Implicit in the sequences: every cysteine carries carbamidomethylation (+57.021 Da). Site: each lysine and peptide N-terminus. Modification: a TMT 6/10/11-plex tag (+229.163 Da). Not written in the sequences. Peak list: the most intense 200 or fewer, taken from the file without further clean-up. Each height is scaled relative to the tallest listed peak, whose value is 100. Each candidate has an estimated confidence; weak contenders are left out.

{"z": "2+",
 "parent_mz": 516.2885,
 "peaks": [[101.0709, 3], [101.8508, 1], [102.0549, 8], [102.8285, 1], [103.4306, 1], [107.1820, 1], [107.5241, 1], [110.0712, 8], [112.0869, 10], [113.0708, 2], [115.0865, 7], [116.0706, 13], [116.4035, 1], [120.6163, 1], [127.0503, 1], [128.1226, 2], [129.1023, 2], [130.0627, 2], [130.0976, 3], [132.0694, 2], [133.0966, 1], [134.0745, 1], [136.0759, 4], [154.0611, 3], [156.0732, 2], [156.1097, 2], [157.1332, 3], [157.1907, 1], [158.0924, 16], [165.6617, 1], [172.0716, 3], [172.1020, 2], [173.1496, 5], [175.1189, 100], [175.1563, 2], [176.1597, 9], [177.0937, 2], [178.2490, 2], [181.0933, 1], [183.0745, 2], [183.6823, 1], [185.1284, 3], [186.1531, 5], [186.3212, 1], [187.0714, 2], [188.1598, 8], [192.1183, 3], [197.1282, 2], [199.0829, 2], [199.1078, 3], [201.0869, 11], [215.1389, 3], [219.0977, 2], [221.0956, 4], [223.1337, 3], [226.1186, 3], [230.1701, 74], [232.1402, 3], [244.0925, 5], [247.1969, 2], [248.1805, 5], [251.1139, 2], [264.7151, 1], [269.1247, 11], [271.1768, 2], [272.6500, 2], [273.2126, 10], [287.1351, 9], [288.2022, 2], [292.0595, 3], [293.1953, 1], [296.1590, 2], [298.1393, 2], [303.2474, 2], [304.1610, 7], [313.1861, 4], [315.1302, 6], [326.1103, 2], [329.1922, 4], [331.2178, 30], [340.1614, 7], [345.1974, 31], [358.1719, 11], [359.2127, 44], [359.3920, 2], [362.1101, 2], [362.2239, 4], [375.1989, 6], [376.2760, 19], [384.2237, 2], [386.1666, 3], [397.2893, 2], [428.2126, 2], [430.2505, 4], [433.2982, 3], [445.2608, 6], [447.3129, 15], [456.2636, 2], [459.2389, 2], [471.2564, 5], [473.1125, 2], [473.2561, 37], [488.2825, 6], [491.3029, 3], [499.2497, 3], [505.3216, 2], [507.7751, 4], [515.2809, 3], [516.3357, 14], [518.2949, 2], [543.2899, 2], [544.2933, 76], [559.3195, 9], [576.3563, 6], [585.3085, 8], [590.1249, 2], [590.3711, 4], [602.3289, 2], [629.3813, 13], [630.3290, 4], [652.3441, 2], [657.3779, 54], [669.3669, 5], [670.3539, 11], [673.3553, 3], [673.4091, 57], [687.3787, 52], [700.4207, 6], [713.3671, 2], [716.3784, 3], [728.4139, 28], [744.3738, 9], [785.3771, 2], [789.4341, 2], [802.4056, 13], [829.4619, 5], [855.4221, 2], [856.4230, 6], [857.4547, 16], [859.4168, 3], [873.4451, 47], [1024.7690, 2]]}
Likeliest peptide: DQALAER - firm
PTMs: only the fixed ones
Mass error: +1.4 ppm
Intensity explained: 54%
Backbone bonds with an ion: 6 of 6
Taxon: Homo sapiens
Neutral mass: 1030.562 Da
Residues the ladder does not order: none
Fragment annotation: 101.0709 = Imm-Q; 102.0549 = Imm-E; 112.0869 = Imm-R-NH3; 128.1226 = reporter; 157.1332 = internal AL-CO; 158.0924 = y1-NH3; 175.1189 = y1; 183.0745 = internal AE-H2O; 185.1284 = internal AL; 201.0869 = internal AE; 230.1701 = tag ion; 287.1351 = y2-NH3; 304.1610 = y2; 313.1861 = internal QAL; 345.1974 = b1; 358.1719 = y3-NH3; 375.1989 = y3; 384.2237 = internal QALA; 445.2608 = a2; 471.2564 = y4-NH3; 473.2561 = b2; 488.2825 = y4; 507.7751 = precursor-NH3++; 544.2933 = b3; 559.3195 = y5; 629.3813 = a4; 657.3779 = b4; 669.3669 = y6-H2O; 670.3539 = y6-NH3; 687.3787 = y6; 700.4207 = a5; 728.4139 = b5; 829.4619 = a6; 857.4547 = b6

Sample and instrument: Sample from Homo sapiens. Sample details: material: secretome (cell culture supernatant). Proteins were digested with trypsin. Recorded on Q Exactive.